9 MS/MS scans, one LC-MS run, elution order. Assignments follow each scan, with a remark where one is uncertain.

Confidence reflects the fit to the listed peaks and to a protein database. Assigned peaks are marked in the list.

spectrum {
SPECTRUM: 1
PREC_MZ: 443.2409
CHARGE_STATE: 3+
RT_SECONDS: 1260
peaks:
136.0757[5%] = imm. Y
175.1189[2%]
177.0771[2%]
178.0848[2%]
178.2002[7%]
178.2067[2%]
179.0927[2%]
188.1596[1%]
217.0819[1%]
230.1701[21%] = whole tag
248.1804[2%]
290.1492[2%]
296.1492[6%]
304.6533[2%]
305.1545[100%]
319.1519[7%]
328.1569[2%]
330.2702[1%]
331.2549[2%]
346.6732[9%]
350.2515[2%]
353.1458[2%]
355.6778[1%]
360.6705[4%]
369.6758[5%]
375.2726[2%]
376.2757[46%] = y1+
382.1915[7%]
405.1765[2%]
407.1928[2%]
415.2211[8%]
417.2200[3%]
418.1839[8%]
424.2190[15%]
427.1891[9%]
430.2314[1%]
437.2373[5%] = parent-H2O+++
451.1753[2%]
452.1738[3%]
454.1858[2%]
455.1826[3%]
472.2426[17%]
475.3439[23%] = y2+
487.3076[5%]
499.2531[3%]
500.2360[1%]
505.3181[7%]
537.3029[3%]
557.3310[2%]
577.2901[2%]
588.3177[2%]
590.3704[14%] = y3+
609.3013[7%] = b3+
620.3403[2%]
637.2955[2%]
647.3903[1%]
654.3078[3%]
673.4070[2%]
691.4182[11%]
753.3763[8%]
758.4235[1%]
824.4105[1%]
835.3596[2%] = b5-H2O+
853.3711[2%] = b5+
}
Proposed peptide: [+229.1629]-SYEEDVK[+229.1629], 0.30; else another sequence or form, 0.70

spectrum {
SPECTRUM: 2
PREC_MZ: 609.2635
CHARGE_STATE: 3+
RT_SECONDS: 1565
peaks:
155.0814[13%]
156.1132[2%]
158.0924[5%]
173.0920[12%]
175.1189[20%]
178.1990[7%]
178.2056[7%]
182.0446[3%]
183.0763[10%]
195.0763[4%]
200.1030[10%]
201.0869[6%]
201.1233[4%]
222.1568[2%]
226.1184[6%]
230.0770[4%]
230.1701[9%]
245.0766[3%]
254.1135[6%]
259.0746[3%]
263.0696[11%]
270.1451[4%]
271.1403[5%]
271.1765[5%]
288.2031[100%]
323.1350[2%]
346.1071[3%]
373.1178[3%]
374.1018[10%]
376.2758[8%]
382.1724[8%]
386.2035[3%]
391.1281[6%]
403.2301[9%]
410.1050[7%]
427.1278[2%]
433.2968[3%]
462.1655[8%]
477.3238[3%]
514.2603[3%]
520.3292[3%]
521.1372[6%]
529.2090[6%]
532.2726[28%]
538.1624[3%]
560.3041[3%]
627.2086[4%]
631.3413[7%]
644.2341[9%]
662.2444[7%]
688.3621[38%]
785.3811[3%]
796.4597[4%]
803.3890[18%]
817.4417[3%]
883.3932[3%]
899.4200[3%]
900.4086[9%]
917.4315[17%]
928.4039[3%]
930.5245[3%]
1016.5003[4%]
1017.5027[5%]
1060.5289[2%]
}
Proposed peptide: not identified

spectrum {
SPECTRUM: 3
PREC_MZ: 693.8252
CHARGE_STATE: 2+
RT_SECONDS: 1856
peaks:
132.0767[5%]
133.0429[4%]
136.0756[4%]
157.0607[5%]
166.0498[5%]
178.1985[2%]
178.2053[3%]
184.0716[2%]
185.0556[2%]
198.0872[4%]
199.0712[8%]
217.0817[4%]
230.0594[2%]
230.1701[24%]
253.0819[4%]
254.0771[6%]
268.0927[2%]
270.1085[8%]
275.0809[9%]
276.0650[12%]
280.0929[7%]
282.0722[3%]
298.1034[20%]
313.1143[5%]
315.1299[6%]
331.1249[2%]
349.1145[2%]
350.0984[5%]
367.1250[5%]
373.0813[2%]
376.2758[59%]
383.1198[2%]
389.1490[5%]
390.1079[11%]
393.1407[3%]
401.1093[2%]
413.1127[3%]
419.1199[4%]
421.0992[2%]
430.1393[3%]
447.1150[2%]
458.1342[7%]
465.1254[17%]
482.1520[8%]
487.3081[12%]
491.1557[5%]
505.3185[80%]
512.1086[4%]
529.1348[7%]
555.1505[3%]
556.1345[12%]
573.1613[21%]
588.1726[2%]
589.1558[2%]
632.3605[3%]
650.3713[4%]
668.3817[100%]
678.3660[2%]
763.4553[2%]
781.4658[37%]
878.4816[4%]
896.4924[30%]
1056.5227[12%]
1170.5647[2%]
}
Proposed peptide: no confident match

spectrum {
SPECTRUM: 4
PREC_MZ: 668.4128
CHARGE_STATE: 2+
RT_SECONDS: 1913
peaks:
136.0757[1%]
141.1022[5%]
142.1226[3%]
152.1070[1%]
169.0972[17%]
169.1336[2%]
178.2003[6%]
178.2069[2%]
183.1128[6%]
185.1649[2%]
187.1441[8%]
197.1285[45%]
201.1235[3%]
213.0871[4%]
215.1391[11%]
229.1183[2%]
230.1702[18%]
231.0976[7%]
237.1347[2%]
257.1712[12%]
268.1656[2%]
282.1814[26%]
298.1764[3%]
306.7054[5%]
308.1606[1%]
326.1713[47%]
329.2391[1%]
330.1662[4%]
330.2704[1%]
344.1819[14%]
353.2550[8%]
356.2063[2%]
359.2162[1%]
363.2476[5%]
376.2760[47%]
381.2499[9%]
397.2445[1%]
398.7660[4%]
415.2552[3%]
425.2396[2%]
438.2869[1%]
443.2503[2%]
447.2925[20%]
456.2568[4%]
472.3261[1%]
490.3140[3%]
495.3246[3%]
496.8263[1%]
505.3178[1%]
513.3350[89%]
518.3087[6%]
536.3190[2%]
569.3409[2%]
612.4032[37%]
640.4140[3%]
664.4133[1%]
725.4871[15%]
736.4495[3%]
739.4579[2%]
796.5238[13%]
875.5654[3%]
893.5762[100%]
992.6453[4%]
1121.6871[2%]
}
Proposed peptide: unknown

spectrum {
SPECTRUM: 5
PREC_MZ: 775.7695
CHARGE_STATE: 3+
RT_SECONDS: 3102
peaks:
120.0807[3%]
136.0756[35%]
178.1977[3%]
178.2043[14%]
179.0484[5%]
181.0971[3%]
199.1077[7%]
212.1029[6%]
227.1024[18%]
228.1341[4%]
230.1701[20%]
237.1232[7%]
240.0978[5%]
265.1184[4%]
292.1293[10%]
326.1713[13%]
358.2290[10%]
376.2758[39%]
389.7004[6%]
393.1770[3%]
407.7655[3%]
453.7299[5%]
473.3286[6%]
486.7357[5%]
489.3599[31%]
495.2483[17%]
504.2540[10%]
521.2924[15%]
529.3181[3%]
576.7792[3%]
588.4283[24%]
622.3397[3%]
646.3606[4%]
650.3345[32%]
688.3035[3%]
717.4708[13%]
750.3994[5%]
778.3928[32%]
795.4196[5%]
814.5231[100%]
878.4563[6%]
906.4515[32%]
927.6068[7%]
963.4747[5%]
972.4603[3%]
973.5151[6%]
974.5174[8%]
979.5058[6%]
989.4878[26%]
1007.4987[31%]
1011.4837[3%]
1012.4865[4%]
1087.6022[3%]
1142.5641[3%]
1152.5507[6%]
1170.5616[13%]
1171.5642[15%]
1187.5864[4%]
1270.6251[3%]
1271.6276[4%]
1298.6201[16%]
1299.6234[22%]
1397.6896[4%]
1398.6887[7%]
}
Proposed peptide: no reliable match

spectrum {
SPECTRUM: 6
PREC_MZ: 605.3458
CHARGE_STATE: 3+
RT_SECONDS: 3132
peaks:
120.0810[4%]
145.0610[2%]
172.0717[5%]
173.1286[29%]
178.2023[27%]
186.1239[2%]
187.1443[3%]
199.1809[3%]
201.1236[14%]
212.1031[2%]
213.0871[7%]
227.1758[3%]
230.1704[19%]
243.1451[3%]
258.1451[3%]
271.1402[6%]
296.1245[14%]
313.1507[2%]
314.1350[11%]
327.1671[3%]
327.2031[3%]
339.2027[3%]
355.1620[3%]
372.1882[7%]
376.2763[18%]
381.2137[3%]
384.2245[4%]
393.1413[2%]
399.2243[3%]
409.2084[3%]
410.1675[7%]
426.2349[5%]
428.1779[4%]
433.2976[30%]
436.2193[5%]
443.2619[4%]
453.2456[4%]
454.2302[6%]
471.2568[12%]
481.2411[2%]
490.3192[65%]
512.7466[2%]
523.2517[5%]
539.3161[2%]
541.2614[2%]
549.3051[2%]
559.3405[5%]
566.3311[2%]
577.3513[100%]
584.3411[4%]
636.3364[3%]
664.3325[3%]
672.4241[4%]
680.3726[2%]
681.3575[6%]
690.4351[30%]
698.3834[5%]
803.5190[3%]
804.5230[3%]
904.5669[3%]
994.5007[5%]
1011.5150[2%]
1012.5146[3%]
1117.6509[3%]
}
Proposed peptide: no confident match

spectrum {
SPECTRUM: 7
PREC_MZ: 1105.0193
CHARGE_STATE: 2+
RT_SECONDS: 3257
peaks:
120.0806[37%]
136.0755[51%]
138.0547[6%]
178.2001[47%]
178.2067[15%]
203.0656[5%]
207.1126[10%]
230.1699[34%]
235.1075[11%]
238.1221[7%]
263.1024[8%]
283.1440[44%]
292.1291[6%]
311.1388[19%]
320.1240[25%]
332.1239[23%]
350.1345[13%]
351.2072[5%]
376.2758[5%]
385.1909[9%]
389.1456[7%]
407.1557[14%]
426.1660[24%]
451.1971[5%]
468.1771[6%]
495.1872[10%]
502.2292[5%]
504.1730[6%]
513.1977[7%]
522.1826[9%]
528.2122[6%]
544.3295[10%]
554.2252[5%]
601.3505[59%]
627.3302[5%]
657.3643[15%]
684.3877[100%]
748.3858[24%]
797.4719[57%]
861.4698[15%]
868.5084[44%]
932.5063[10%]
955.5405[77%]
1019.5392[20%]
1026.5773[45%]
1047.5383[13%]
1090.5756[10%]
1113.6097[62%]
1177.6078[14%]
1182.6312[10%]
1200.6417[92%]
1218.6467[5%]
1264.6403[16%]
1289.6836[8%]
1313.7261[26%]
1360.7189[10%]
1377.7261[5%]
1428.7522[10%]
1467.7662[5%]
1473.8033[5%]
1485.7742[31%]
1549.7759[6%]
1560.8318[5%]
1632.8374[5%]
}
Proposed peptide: no confident match

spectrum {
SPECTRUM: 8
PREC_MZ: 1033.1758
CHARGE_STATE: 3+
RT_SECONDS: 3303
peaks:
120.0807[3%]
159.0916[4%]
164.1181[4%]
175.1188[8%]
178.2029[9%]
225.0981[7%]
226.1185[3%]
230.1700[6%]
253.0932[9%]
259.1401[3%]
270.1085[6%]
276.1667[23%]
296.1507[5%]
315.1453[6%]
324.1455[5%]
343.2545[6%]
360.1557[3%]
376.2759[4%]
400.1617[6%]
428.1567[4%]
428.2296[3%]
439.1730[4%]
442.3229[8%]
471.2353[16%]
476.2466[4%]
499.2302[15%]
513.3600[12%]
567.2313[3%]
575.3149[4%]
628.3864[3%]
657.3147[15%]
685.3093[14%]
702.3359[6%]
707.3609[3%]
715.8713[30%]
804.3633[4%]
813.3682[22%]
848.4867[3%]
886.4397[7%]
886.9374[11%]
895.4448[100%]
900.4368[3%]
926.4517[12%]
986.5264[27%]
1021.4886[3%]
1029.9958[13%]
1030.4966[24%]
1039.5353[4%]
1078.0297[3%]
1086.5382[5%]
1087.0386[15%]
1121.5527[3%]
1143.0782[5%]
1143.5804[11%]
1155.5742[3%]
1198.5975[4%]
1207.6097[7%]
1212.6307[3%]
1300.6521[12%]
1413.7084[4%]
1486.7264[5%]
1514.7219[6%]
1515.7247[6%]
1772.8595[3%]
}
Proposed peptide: none found

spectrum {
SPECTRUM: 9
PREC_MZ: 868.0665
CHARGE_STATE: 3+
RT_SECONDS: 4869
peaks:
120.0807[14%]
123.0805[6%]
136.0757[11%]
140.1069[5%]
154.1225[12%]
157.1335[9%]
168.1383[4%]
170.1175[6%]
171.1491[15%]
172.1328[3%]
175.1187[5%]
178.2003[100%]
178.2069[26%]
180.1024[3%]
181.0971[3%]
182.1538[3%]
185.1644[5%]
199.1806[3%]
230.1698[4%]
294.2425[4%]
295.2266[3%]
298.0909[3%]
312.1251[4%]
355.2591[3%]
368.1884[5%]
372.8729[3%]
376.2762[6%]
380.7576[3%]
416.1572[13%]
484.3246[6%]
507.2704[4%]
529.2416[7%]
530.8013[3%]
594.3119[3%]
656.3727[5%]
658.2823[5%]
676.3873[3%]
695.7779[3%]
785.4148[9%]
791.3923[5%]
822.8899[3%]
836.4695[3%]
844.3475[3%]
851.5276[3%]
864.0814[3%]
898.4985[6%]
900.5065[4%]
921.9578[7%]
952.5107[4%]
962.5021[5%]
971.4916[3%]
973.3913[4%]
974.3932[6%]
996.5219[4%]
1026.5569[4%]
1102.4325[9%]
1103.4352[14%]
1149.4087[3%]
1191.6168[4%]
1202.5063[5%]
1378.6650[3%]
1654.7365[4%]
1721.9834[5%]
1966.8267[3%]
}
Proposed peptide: unknown

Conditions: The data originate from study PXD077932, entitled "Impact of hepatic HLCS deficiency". Source organism: Mus musculus. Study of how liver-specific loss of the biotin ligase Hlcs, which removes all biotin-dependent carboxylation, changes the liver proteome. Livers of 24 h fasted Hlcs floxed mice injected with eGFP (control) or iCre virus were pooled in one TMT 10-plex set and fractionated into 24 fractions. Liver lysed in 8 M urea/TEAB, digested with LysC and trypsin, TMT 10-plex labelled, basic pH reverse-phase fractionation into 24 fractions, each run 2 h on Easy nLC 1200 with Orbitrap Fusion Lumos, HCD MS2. The sample: run type: fraction series; material: liver; genotype: Hlcs floxed; time: 24 h fasted; tmt mix: eGFP-injected control and iCre-injected Hlcs liver knockout; fraction: 2. Digestion: trypsin. Fragmentation was carried out by HCD, with Orbitrap Fusion Lumos as the instrument.